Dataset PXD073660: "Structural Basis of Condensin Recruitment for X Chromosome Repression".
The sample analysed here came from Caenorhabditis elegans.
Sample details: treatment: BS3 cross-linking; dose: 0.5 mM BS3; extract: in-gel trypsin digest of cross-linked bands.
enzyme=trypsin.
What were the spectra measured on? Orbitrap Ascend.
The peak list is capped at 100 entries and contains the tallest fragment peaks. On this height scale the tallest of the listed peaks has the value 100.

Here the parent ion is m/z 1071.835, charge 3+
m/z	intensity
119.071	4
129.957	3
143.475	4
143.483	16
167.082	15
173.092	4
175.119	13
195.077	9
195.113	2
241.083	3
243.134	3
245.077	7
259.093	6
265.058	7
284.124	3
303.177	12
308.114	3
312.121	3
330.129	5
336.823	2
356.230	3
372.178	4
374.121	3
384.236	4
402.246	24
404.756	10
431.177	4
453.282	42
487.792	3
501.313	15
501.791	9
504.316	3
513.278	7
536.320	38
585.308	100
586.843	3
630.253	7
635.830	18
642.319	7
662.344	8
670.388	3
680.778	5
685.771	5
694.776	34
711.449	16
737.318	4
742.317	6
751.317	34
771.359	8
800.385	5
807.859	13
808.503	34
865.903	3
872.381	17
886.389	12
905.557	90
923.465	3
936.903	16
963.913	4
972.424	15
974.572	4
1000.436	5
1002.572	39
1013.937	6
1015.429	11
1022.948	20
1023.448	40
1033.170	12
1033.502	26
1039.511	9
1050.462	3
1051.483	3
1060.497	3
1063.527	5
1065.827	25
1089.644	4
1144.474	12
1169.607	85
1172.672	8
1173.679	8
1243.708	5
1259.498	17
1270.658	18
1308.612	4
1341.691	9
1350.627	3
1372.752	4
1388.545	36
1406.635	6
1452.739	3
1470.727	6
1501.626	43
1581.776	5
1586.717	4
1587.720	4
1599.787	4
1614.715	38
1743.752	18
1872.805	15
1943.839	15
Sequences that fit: {"RQVEEEDEEDELIEEATPS(ph)PPPIVVQR": "confident"}
Formula: C133H214N35O55P | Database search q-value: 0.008 | Protein's organism: Caenorhabditis elegans | Neutral mass: 3212.483 Da
Fragment assignments: 173.092 AT internal, 175.119 y1, 195.113 PP internal, 241.083 EE-H2O internal, 243.134 EL internal, 245.077 ED internal, 259.093 EE internal, 265.058 PS(ph) internal, 303.177 y2, 312.121 EEA-H2O internal, 330.129 EEA internal, 356.230 y6^2+, 372.178 IEE internal, 374.121 EED internal, 384.236 b3, 402.246 y3, 404.756 y7^2+, 431.177 EEAT internal, 453.282 y8^2+, 487.792 y9-H3PO4^2+, 501.313 y4, 504.316 PPPIV internal, 513.278 b4, 536.320 y10-H3PO4^2+, 585.308 y10^2+, 586.843 y11-H3PO4^2+, 630.253 b10^2+, 635.830 y11^2+, 642.319 b5, 662.344 y12-H2O^2+, 685.771 b11-H2O^2+, 694.776 b11^2+, 711.449 y6, 742.317 b12-H2O^2+, 751.317 b12^2+, 771.359 b6, 800.385 y14^2+, 807.859 b13^2+, 808.503 y7, 872.381 b14^2+, 886.389 b7, 905.557 y8, 936.903 b15^2+, 963.913 b16-NH3^2+, 972.424 b16^2+, 974.572 y9-H3PO4, 1013.937 b17-H2O^2+, 1015.429 b8, 1022.948 b17^2+, 1023.448 b17^2+ isotope, 1065.827 precursor-H2O^3+, 1144.474 b9, 1169.607 y10, 1172.672 y11-H3PO4, 1173.679 y11-H3PO4 isotope, 1243.708 y12-H3PO4, 1259.498 b10, 1270.658 y11, 1341.691 y12, 1372.752 y13-H3PO4, 1388.545 b11, 1406.635 b24^2+, 1470.727 y13, 1501.626 b12, 1581.776 y14-H2O, 1586.717 a13, 1587.720 a13 isotope, 1599.787 y14, 1614.715 b13, 1743.752 b14, 1872.805 b15, 1943.839 b16